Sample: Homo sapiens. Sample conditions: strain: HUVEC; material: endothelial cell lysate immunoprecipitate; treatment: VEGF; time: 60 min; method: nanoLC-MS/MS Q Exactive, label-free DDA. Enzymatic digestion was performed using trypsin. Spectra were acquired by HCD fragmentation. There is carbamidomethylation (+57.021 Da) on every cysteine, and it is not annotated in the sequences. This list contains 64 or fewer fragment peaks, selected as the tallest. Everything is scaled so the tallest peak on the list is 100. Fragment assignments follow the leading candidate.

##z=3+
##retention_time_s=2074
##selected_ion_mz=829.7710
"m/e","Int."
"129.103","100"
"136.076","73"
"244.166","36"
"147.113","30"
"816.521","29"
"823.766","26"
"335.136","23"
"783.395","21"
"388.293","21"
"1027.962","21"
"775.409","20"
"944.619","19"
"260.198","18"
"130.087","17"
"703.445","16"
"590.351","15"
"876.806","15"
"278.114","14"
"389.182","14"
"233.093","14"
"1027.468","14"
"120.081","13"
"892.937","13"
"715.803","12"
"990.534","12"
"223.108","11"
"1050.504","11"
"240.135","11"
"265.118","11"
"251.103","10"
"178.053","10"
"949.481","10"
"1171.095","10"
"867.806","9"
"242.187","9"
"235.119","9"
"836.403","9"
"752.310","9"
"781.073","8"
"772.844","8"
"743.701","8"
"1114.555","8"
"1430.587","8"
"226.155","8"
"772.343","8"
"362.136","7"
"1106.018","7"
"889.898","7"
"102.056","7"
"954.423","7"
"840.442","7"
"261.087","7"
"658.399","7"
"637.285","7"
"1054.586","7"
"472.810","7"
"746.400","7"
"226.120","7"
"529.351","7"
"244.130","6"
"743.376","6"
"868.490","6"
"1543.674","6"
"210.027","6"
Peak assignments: y1 at 147.113 | y2 at 260.198 | y3 at 388.293 | y5 at 590.351 | y6 at 703.445 | y7 at 816.521 | y8 at 944.619 | y8 2+ at 472.810 | y9 2+ at 529.351 | y11 2+ at 658.399 | y14 2+ at 868.490 | y16 2+ at 990.534 | y17 2+ at 1054.586 | y18 3+ at 746.400 | b2 at 251.103 | b5 at 637.285 | b6 at 752.310 | b11 at 1430.587 | b11 2+ at 715.803 | b12 at 1543.674 | b12 2+ at 772.343 | b13 2+ at 836.403 | b14 2+ at 892.937 | b15 2+ at 949.481 | b17 2+ at 1050.504 | b18 2+ at 1114.555 | b19 2+ at 1171.095 | y1-H2O at 129.103 | y1-NH3 at 130.087 | y2-H2O at 242.187 | b2-H2O at 233.093 | b3-H2O at 362.136 | a2 at 223.108 | precursor-H2O 3+ at 823.766 | int. DK at 244.130 | imm(E) at 102.056 | imm(Y) at 136.076 | b12 2+ 13C at 772.844
Possible peptides:
  YSEKEDKYEEEIKLLSDKLK 0.99
Mods: none
Calculated monoisotopic mass: 2486.2792 Da
Explained intensity: 65%
From protein: Tropomyosin alpha-4 chain (TPM4, P67936)
Measured neutral mass: 2486.291 Da
Order not fixed by the main ion series: Y1-S2, K7-E9, S16-D17